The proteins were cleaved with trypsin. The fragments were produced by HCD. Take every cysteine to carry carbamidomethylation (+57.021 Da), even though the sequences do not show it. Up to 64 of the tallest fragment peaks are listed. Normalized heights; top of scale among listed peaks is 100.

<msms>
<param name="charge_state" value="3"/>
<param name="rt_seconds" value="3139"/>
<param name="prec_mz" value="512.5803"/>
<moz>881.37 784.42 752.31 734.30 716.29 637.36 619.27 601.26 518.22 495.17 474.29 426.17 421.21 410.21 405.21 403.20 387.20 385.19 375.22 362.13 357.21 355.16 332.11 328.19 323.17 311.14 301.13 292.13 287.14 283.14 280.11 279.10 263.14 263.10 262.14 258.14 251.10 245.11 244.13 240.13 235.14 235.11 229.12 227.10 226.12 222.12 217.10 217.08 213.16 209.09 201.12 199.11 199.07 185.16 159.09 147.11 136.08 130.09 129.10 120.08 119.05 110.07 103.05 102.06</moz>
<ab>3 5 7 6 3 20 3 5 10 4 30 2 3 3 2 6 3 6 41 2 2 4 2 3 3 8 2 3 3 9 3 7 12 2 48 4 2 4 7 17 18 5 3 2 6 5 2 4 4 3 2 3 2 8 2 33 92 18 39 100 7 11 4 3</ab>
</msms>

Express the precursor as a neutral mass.
Taking the proton mass 1.00728 off the m/z and then multiplying by 3 gives 1534.719 Da.

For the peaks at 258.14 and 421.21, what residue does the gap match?
Observed 163.07, residue mass 163.06, matched to tyrosine (Y).

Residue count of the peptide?
12 residues long.

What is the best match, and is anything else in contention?
EKYDTDFYVLDK
Posterior probability: 0.99
Close rivals: nothing close

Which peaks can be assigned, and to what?
mz,ion
120.08,imm(F)
136.08,imm(Y)
262.14,y2
375.22,y3
129.10,y1-18
147.11,y1
474.29,y4
637.36,y5
130.09,y1-17
235.14,internal YV-28
240.13,b2-18
263.14,internal YV
518.22,b4-18
283.14,internal FY-28
311.14,internal FY
185.16,internal VL-28
244.13,y2-18
752.31,b6
279.10,internal YD
403.20,b3-18
734.30,b6-18
784.42,y6
235.11,internal DF-28
245.11,y2-17
495.17,internal YDTD
213.16,internal VL
258.14,b2
217.08,internal DT
328.19,internal VLD
229.12,internal LD
421.21,b3
410.21,internal FYV
881.37,b7-18
102.06,a1
619.27,b5-18
201.12,internal LD-28
357.21,y3-18
426.17,internal DFY
332.11,internal DTD
199.07,internal DT-18
263.10,internal DF
251.10,internal YD-28

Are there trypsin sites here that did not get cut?
1: after K2.